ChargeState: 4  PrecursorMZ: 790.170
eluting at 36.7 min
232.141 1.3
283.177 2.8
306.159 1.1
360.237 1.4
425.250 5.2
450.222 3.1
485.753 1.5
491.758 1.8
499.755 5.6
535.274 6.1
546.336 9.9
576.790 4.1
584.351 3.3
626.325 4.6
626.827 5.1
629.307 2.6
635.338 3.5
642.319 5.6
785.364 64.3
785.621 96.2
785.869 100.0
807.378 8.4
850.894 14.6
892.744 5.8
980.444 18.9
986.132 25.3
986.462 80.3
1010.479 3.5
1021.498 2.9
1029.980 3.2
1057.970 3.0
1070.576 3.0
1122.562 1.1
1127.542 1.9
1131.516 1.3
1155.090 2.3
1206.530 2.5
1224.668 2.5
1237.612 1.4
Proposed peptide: RIVTAAGAENIQKPDEKVDESGPPAPSKPR (60%)
Observed mass: 3156.651 Da
Matched peaks: 425.250 y8^2, 584.351 y5, 1224.668 b12, 1155.090 b22^2, 1237.612 y12

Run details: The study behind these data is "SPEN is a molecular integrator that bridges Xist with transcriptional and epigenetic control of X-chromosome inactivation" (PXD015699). Species sampled: Mus musculus. Recorded for this sample: material: nuclear extract; extract: GFP-trap immunoprecipitate. Proteolytic enzyme: trypsin. The spectra come from Q Exactive HF-X, and fragmentation was by HCD.